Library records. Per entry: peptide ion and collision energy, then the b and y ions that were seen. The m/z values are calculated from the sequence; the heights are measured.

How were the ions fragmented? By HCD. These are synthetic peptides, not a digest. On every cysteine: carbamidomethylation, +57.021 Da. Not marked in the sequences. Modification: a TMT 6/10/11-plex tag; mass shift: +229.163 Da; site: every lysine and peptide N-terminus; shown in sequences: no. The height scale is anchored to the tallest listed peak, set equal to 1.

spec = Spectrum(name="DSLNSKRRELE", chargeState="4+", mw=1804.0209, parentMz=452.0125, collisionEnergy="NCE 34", peakList={148.0604: (0.28, "y1"), 261.1445: (0.04, "y2"), 345.1971: (0.46, "b1"), 351.6983: (0.02, "y5^2+"), 353.8873: (0.03, "y6^3+"), 382.8979: (0.07, "y7^3+"), 420.5872: (0.06, "b7^3+"), 420.9122: (0.06, "y8^3+"), 432.2292: (1.00, "b2"), 458.6069: (0.20, "y9^3+"), 472.6210: (0.07, "b8^3+"), 487.6176: (0.88, "y10^3+"), 515.6351: (0.04, "b9^3+"), 530.3273: (0.02, "y6^2+"), 545.3132: (0.28, "b3"), 552.3267: (0.03, "b6^2+"), 553.3298: (0.04, "b10^3+"), 573.8433: (0.01, "y7^2+"), 630.8647: (0.02, "y8^2+"), 659.3562: (0.03, "b4"), 746.3882: (0.03, "b5")})

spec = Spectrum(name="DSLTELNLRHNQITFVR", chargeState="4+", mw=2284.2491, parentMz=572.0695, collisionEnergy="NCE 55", peakList={175.1190: (0.62, "y1"), 274.1874: (0.08, "y2"), 345.1971: (0.91, "b1"), 421.2558: (0.11, "y3"), 432.2292: (1.00, "b2"), 508.2773: (0.01, "b11^3+"), 522.3035: (0.19, "y4"), 545.3132: (0.32, "b3"), 635.3875: (0.06, "y5"), 636.3615: (0.04, "b9^2+"), 646.3609: (0.12, "b4"), 775.4035: (0.10, "b5"), 877.4890: (0.04, "y7"), 888.4876: (0.03, "b6"), 1002.5305: (0.03, "b7"), 1014.5479: (0.01, "y8")})

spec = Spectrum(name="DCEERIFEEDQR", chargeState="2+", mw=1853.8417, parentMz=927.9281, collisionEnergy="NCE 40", peakList={175.1190: (0.29, "y1"), 303.1775: (1.00, "y2"), 345.1971: (0.13, "b1"), 418.2045: (0.05, "y3"), 505.2278: (0.06, "b2"), 546.7753: (0.02, "y8^2+"), 547.2471: (0.06, "y4"), 590.2869: (0.02, "b7^2+"), 611.2966: (0.02, "y9^2+"), 634.2704: (0.11, "b3"), 654.8082: (0.01, "b8^2+"), 676.2897: (0.03, "y5"), 719.3295: (0.02, "b9^2+"), 755.8332: (0.06, "y11^2+"), 763.3130: (0.10, "b4"), 776.8430: (0.09, "b10^2+"), 823.3581: (0.06, "y6"), 840.8723: (0.02, "b11^2+"), 919.4141: (0.16, "b5"), 936.4421: (0.09, "y7"), 1032.4982: (0.02, "b6"), 1308.6091: (0.03, "b8"), 1437.6517: (0.02, "b9"), 1552.6787: (0.07, "b10")})

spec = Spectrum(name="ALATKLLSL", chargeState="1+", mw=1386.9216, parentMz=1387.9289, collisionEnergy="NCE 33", peakList={301.2073: (0.11, "b1"), 414.2914: (0.19, "b2"), 485.3285: (0.17, "b3"), 586.3762: (0.12, "b4"), 802.5599: (0.14, "y5"), 903.6076: (0.25, "y6"), 943.6341: (0.90, "b5"), 974.6448: (0.18, "y7"), 1056.7181: (1.00, "b6"), 1087.7288: (0.15, "y8"), 1169.8022: (0.98, "b7"), 1256.8342: (0.45, "b8")})

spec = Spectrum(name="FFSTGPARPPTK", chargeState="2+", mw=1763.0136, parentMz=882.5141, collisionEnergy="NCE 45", peakList={376.2757: (0.30, "y1"), 377.2386: (0.63, "b1"), 477.3234: (0.11, "y2"), 524.3070: (0.29, "b2"), 547.3032: (0.02, "b8^2+"), 574.3762: (0.41, "y3"), 611.3391: (0.22, "b3"), 671.4290: (1.00, "y4"), 694.3984: (0.06, "y11^2+"), 712.3867: (0.14, "b4"), 769.4082: (0.21, "b5"), 827.5300: (0.03, "y5"), 866.4610: (0.01, "b6"), 937.4981: (0.09, "b7"), 995.6199: (0.04, "y7"), 1052.6414: (0.09, "y8"), 1093.5992: (0.03, "b8"), 1153.6891: (0.04, "y9"), 1240.7211: (0.06, "y10"), 1387.7896: (0.06, "y11"), 1388.7524: (0.04, "b11")})